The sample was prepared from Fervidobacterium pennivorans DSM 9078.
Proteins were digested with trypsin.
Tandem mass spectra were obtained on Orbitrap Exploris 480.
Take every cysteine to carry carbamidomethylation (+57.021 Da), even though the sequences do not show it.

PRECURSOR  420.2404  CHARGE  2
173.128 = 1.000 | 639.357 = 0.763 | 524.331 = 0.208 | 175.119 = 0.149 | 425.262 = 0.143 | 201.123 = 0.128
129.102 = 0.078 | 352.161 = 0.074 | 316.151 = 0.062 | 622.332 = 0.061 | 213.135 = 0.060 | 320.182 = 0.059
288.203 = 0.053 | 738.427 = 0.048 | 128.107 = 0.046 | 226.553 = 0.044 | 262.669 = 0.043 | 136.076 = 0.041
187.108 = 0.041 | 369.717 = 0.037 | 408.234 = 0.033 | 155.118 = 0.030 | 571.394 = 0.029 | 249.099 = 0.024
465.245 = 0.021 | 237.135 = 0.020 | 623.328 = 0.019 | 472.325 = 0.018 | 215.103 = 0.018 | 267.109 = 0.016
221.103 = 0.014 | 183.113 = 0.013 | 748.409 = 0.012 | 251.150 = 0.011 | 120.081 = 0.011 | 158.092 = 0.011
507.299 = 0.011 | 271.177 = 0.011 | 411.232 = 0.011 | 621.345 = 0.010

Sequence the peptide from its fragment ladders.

Neutral precursor mass: 838.466 Da, from m/z 420.2404 at charge 2+.

y ladder, starting at 19.018 for water plus a proton, read from the C-terminus:
y1 175.119: +156.101 = R
y2 288.203: +113.084 = L/I
y3 425.262: +137.059 = H
y4 524.331: +99.069 = V
y5 639.357: +115.026 = D
y6 738.427: +99.070 = V
MH+ - last y ion: 101.05 = T

The b series goes from the N-terminus, and its starting value is a proton (1.007):
b2 201.123: +200.116 = possibly L/I + S, or T + V
b3 316.151: +115.028 = D

Record: peptide TVDVHIR, matched; mass 838.466 Da, calculated. Caveat: nothing in these steps tells L from I.

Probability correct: 99%
Marked peaks:
158.092,y1-NH3+
173.128,a2+
175.119,y1+
183.113,b2-H2O+
187.108,int. VD-CO
201.123,b2+
215.103,int. VD
237.135,int. VH
251.150,int. HI
262.669,y4++
271.177,y2-NH3+
288.203,y2+
316.151,b3+
320.182,y5++
352.161,int. DVH
369.717,y6++
408.234,y3-NH3+
411.232,parent-H2O++
425.262,y3+
465.245,int. DVHI
507.299,y4-NH3+
524.331,y4+
621.345,y5-H2O+
622.332,y5-NH3+
639.357,y5+
738.427,y6+